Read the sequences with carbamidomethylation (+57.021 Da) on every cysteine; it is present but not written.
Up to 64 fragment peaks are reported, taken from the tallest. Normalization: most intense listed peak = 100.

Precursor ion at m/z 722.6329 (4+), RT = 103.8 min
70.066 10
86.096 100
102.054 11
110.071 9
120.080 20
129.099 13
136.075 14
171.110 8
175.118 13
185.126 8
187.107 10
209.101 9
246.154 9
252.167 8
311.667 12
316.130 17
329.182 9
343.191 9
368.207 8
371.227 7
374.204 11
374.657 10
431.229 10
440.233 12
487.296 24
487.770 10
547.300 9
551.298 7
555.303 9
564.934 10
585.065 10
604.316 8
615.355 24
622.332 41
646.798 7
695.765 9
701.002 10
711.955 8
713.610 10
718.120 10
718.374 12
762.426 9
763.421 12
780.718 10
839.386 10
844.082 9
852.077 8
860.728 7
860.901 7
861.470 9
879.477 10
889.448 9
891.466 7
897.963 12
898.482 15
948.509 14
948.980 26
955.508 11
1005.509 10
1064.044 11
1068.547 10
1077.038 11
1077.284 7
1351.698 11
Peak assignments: 175.118 y1 | 246.154 y2 | 487.296 y4 | 615.355 y5 | 762.426 y6 | 891.466 y7 | 1351.698 y11 | 897.963 y14++ | 1077.038 y18++ | 718.374 y18+++ | 209.101 b2 | 551.298 b6 | 622.332 b7 | 311.667 b7++ | 368.207 b8++ | 879.477 b10 | 440.233 b10++ | 547.300 b12++ | 955.508 b18++ | 889.448 y14-NH3++ | 1068.547 y18-NH3++ | 604.316 b7-H2O | 861.470 b10-H2O | 431.229 b10-H2O++ | 487.770 b11-H2O++ | 718.120 prec-H2O++++ | 185.126 internal-AL | 316.130 internal-WE | 329.182 internal-SALG | 371.227 internal-LGSL | 374.204 internal-PLY | 70.066 imm(P) | 86.096 imm(L/I) | 102.054 imm(E) | 110.071 imm(H) | 120.080 imm(F) | 136.075 imm(Y)
Peptide call: HAALASALGSLTWEKPLYSEFQQLAR
Chance of being right: 99%
Modifications: none | Monoisotopic mass: 2886.5028 Da | Precursor mass error: -0.1 ppm | Share of listed intensity explained: 66% | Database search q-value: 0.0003 | From protein: 2-oxoadipate dioxygenase/decarboxylase (L484_021088, W9R1L8) | Residues: 166-191 | Observed mass: 2886.502 Da | Residues whose order the peaks leave open: H1-A2, A3-S6, G9-S10, L11-T12, W13-K15, P16-Y18, Q23-L24

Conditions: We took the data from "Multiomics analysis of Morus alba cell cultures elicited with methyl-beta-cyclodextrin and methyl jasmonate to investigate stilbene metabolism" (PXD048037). Origin (species): Morus alba. Experimental condition: material: suspension culture cells; extract: total protein, phenol extraction, tryptic digest. Digestion of the proteins employed trypsin. The fragmentation method was CID, and the measurements were made on 6550 iFunnel Q-TOF LC/MS.